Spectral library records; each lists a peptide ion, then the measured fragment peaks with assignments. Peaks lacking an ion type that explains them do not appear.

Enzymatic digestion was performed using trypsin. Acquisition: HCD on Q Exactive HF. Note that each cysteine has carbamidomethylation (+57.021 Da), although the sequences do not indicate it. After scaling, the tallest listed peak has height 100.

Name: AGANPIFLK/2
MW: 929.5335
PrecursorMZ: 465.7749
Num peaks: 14
101.071 53 a2
120.081 74 immonium F
129.066 87 b2
129.102 58 y1-H2O
130.087 30 y1-NH3
147.113 50 y1
200.103 47 b3
260.196 29 y2
309.204 29 y5^2
358.213 35 int(PIF)
407.265 47 y3
617.402 100 y5
731.443 23 y6
859.498 17 y8
Reliability: 0.99

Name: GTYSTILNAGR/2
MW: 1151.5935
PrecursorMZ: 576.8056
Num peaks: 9
131.082 6 a2
136.076 100 immonium Y
159.076 8 b2
175.119 10 y1
417.219 11 y4
530.304 35 y5
643.387 20 y6
744.432 21 y7
831.471 28 y8
Reliability: 0.99